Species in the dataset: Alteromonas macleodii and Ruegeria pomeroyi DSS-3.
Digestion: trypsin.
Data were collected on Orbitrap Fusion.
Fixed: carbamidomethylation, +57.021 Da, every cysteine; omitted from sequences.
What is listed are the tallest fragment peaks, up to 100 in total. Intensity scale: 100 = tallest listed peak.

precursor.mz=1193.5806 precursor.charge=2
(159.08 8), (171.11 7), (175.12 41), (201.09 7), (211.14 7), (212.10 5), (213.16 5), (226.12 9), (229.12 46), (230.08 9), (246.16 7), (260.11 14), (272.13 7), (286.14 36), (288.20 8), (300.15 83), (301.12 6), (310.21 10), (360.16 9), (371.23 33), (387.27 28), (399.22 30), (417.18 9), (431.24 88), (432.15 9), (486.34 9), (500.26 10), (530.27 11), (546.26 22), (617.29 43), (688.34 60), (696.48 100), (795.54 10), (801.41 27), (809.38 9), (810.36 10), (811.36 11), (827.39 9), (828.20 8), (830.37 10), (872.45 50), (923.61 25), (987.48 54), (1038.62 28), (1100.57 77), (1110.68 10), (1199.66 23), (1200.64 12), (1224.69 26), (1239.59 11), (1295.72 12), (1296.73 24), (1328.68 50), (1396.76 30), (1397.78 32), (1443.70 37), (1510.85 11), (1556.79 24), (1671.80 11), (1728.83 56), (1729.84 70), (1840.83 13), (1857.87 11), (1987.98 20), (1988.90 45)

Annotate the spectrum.
175.12: y1 +R, 246.16: y2 +A, 431.24: y4 +GQ, 546.26: y5 +D, 617.29: y6 +A, 688.34: y7 +A, 801.41: y8 +L, 872.45: y9 +A, 987.48: y10 +D, 1100.57: y11 +I, 1328.68: y13 +EV, 1443.70: y14 +D, 1556.79: y15 +L, 1671.80: y16 +D, 1728.83: y17 +G, 229.12: b2 +LD, 300.15: b3 +A, 399.22: b4 +V, 530.27: b5 +M, 830.37: b8 +QGD, 371.23: a4, 171.11: int AV, 213.16: int VI, 260.11: int MQ, 286.14: int DAV, 301.12: int QGD, 417.18: int DAVM, 432.15: int MQGD, 1729.84: y17 M+1

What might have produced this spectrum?
LDAVMQGDLDEVIDALAADGQAR (0.99)

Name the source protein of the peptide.
Peptide chain release factor 1 (prfA, Q5LQM7, Ruegeria pomeroyi), residues 322 to 344.

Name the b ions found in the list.
b2, b3, b4, b5 and b8.

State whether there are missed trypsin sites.
No site was missed.

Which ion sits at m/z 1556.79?
The signal at m/z 1556.79 corresponds to y15, namely the last 15 residues (LDEVIDALAADGQAR), charge 1+.